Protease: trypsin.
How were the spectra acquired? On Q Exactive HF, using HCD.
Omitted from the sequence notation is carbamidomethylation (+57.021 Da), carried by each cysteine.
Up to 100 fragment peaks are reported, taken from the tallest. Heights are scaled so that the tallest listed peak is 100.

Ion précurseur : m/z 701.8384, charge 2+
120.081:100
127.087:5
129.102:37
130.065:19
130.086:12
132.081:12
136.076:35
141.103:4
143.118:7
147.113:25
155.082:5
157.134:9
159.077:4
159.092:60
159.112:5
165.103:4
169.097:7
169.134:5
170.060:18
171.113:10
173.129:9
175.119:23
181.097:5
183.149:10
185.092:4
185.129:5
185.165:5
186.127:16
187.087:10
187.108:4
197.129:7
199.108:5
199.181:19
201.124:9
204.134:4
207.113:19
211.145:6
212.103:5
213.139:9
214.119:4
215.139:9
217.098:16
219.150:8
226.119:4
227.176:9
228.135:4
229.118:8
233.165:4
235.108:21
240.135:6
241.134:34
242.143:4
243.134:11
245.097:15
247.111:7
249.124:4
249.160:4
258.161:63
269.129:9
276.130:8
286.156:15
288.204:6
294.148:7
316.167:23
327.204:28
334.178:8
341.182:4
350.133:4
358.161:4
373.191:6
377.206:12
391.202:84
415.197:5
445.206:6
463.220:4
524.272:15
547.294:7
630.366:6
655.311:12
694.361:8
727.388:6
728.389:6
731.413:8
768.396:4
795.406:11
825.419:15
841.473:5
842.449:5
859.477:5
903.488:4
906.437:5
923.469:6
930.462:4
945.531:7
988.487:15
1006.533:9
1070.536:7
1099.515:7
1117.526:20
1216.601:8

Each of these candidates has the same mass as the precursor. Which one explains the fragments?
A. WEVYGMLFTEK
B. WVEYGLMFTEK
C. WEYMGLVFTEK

Option B. The b and y ion matches total 8 for A, 11 for B and 4 for C.

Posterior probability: 0.99
Peak identities: 120.081 is imm(F), 129.102 is y1-H2O, 130.086 is y1-NH3, 136.076 is imm(Y), 147.113 is y1, 159.092 is imm(W), 258.161 is a2, 286.156 is b2, 334.178 is internal-YGL, 350.133 is internal-EYG, 377.206 is y3, 415.197 is b3, 463.220 is internal-EYGL, 524.272 is y4, 655.311 is y5, 768.396 is y6, 825.419 is y7, 988.487 is y8, 1099.515 is y9-H2O, 1117.526 is y9, 1216.601 is y10